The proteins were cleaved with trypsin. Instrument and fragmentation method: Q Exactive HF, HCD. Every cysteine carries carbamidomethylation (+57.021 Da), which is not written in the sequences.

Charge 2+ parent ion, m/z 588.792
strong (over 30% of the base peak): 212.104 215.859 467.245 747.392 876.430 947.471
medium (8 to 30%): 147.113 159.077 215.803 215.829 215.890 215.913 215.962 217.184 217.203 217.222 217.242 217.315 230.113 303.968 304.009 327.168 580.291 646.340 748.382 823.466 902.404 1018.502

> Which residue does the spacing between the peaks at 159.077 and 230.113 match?
Peak-to-peak difference 71.036; matches alanine (A), residue mass 71.037.

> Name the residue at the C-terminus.
Residue: lysine (K).

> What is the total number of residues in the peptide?
11 amino acid residues.

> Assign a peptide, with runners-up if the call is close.
- ASAAETQEELK - 0.99

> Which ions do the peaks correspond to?
147.113 y1 | 159.077 b2 | 212.104 b3-H2O | 230.113 b3 | 646.340 y5 | 747.392 y6 | 876.430 y7 | 947.471 y8 | 1018.502 y9

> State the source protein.
Coiled-coil-helix-coiled-coil-helix domain containing 6b isoform X1 (chchd6b, A0A8M2BFY9), residues 64 to 74.